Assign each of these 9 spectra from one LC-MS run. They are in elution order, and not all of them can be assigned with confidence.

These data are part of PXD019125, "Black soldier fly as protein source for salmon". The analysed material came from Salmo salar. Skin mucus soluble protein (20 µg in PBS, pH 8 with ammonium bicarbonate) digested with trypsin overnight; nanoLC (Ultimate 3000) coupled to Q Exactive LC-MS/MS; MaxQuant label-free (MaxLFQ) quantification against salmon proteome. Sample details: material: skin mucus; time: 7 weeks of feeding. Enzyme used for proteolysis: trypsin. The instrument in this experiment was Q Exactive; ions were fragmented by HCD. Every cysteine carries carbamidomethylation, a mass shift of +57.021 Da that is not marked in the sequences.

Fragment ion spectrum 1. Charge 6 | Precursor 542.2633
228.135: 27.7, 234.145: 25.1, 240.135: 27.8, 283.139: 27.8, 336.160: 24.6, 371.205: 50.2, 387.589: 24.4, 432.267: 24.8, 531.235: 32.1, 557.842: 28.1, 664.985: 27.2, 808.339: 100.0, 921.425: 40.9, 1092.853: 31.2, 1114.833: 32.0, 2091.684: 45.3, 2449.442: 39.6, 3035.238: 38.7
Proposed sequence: YKPANNQVECHPYLNQEKLINYCHSK picked at isotope +1 - low; or YKPANNQIECHPYLTQEKLINYCHSK - very low
The evidence is split between these peptides.
Fragment annotation for the first candidate: 808.339 y6; 371.205 y3; 921.425 y7; 531.235 y4; 283.139 internal PAN; 228.135 internal QV; 234.145 y2; 336.160 b6-17^2+

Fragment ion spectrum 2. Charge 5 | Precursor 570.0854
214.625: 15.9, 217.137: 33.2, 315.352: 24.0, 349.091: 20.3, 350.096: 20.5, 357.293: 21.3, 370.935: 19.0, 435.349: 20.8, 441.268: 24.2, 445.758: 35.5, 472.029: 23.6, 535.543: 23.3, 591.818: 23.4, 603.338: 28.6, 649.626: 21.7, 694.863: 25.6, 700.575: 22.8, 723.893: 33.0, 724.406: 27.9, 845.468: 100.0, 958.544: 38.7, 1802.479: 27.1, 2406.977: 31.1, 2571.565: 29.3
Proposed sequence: IMCTNNEFRVAVNNSHLLEYKHR picked at isotope +1 - low
Fragment annotation: 845.468 y6; 958.544 y7; 217.137 a2; 603.338 y4; 591.818 y9^2+

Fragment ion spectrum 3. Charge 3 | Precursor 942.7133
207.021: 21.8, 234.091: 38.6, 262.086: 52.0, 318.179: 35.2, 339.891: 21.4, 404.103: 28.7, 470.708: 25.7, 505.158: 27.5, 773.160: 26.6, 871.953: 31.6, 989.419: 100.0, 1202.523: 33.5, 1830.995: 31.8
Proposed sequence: CTCTMTGVSCSYDVNVCTCLHNGK picked at isotope +2 - low
Fragment annotation: 989.419 y8; 262.086 b2; 234.091 a2; 318.179 y3; 1202.523 y10; 404.103 b3-18; 505.158 b4-18

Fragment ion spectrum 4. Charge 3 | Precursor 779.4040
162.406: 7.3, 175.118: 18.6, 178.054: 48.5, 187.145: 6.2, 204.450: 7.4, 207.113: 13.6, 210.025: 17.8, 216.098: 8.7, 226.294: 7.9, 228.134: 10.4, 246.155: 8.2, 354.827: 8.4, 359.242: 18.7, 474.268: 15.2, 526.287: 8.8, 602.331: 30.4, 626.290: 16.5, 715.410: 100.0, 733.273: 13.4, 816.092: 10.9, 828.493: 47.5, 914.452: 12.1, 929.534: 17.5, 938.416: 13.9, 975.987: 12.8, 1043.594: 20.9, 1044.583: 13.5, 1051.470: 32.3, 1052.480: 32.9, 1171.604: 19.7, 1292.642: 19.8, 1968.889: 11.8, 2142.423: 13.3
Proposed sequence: INSSSHPAQELGANTILQDIAR picked at isotope +1 - high
Elemental formula: C98H163N31O35
Monoisotopic mass: 2334.1928 Da
Fragment annotation: 715.410 y6; 828.493 y7; 1052.480 b10 M+1; 1051.470 b10; 602.331 y5; 1043.594 y9; 1292.642 b13; 359.242 y3; 175.118 y1; 929.534 y8; 626.290 b6; 474.268 y4; 228.134 b2; 216.098 internal NT; 246.155 y2

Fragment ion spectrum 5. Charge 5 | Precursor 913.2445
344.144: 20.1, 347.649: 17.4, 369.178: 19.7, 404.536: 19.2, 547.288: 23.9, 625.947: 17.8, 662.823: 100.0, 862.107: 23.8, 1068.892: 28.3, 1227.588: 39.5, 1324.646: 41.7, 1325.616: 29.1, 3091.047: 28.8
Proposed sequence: DIDASLAELGQNVKCNPSVGLICHNKDQGTPPICYNYEIR picked at isotope +3 - low
Fragment annotation: 662.823 y10^2+; 1324.646 y10; 1227.588 b12; 344.144 b3

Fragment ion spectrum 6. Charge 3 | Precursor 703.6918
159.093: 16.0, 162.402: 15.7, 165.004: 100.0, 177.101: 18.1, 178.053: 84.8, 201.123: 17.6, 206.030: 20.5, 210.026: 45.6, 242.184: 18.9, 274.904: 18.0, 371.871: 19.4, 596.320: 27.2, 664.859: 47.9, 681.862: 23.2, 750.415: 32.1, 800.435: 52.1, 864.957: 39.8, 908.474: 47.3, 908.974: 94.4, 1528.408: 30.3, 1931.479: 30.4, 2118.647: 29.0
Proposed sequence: GSFSETGIHEFLRDLSVGR picked at isotope +2 - fairly high
Elemental formula: C92H143N27O30
Monoisotopic mass: 2106.0494 Da
Protein's organism: Salmo salar
Fragment annotation: 908.974 y16^2+ M+1; 800.435 y14^2+; 664.859 y11^2+; 908.474 y16^2+; 864.957 y15^2+

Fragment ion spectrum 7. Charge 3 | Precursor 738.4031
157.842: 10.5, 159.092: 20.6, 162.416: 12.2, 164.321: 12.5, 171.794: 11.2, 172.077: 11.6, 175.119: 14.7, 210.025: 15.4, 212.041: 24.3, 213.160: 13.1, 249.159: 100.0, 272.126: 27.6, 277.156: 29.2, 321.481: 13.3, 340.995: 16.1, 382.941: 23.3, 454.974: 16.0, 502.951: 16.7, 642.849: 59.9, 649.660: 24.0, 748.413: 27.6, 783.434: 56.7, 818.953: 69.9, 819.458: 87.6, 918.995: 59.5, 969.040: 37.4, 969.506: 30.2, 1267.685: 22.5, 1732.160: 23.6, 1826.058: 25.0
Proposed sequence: YLVAEAAPLPLTAAEEELRR picked at isotope +1 - fairly high
Elemental formula: C99H162N26O31
Monoisotopic mass: 2211.1899 Da
Protein's organism: Salmo salar
Fragment annotation: 249.159 a2; 819.458 y15^2+ M+1; 818.953 y15^2+; 642.849 y11^2+; 918.995 y17^2+; 783.434 y14^2+; 277.156 b2; 272.126 internal AEA; 175.119 y1; 213.160 internal LV

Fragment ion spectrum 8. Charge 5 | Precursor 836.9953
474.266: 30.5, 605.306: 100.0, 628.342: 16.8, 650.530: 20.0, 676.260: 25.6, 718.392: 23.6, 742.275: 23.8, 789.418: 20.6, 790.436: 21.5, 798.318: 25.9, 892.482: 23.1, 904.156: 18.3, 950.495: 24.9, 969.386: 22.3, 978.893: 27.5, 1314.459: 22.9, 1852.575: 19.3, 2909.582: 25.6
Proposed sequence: NHDNEVMEMHNMISQSGVQVDVDAPKGQDLAAIMAEVR picked at isotope +2 - low
Fragment annotation: 605.306 y5; 474.266 y4; 798.318 b13^2+; 676.260 b11^2+; 718.392 y6; 892.482 y17^2+; 969.386 b8; 789.418 y7

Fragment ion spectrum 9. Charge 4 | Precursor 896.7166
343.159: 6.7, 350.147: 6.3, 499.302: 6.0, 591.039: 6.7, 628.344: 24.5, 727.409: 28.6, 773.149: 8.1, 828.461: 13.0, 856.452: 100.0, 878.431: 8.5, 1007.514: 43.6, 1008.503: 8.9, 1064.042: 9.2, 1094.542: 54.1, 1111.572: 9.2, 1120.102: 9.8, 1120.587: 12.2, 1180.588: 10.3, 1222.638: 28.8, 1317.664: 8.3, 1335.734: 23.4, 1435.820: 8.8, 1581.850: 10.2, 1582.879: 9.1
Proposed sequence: ATRAVEVEPSASFLNTNDVFVLKSPTAMFVWR picked at isotope +1 - fairly high
Elemental formula: C163H252N42O47S
Monoisotopic mass: 3581.8341 Da
Protein's organism: Salmo salar
Fragment annotation: 856.452 b8; 1094.542 y9; 1007.514 y8; 1222.638 y10; 727.409 b7; 628.344 b6; 1335.734 y11; 828.461 a8; 1180.588 b12-18; 1581.850 y13; 1111.572 b11; 343.159 internal PSAS; 499.302 b5